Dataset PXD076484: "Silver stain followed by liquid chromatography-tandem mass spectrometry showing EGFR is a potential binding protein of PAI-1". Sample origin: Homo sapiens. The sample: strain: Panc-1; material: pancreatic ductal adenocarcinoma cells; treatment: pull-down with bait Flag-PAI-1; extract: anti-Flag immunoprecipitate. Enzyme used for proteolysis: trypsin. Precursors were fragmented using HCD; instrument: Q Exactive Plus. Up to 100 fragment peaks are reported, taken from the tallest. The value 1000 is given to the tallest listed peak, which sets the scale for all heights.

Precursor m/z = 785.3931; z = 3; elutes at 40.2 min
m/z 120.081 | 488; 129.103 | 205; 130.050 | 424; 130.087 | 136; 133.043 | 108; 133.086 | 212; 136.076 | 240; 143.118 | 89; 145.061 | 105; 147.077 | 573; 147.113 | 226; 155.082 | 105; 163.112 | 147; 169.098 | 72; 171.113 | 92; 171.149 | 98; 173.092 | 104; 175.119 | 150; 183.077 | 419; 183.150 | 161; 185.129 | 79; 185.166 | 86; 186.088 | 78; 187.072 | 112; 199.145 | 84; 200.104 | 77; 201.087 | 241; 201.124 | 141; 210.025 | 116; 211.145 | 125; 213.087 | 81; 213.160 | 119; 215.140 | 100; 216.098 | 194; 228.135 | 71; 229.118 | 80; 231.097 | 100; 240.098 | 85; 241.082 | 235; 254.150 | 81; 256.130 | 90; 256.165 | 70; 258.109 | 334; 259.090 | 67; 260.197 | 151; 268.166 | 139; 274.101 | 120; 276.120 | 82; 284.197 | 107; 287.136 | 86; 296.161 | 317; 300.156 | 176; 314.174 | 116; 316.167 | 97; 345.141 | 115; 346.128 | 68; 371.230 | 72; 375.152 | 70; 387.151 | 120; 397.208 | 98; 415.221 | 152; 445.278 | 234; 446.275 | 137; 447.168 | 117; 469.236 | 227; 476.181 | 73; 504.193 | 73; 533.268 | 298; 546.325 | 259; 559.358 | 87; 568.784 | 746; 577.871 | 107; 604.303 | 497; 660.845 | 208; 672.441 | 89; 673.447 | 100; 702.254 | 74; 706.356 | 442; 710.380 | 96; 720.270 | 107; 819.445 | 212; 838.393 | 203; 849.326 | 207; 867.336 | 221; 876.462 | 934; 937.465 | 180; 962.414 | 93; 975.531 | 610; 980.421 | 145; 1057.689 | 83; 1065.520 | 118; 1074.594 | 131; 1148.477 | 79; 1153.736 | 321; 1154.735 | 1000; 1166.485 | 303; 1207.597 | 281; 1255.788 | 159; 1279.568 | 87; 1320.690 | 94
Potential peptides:
1) LPPSQAEDVQAALVALMSQEEQ [fairly confident]
Molecular formula: C100H164N26O37S; Error: +4.4 ppm; Matched intensity: 15%; Cleavages seen: 8 of 21; Protein's organism: Homo sapiens; Observed mass: 2353.157 Da; Order not fixed by the main ion series: L1-P2, P3-D8, V14-E20
Explained peaks: 147.077 y1 | 276.120 y2 | 211.145 b2 | 838.393 b8 | 937.465 b9 | 1065.520 b10 | 1207.597 b12 | 1320.690 b13 | 130.050 y1-NH3 | 258.109 y2-H2O | 259.090 y2-NH3 | 387.151 y3-H2O | 183.150 a2